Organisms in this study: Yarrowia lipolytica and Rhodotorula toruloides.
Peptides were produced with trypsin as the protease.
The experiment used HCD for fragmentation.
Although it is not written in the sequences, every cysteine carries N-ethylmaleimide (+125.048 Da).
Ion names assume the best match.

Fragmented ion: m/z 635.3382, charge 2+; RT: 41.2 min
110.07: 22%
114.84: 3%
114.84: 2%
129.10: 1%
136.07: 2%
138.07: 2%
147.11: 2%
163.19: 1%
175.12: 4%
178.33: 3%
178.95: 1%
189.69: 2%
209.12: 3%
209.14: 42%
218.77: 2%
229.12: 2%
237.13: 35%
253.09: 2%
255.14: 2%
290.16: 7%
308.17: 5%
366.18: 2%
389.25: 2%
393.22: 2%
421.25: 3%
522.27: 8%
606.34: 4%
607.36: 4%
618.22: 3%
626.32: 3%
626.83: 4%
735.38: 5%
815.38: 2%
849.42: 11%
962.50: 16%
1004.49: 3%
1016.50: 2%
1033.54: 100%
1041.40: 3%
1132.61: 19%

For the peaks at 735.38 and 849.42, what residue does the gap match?
The gap amounts to 114.04; the matching residue is asparagine (N) at residue mass 114.04.

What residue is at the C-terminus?
Arginine [R].

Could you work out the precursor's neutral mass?
The value is 1268.662 Da, the product of (m/z − 1.00728) and 2.

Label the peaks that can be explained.
imm. H 110.07, y1 175.12, a2 209.14, b2 237.13, b3-H2O 290.16, b3 308.17, y3 393.22, b4 421.25, y5 606.34, precursor-NH3(2+) 626.83, y6 735.38, y7 849.42, y8 962.50, y9 1033.54, y10 1132.61

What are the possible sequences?
HVALNENVAFR (high, 99%)

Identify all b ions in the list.
b2, b3 and b4.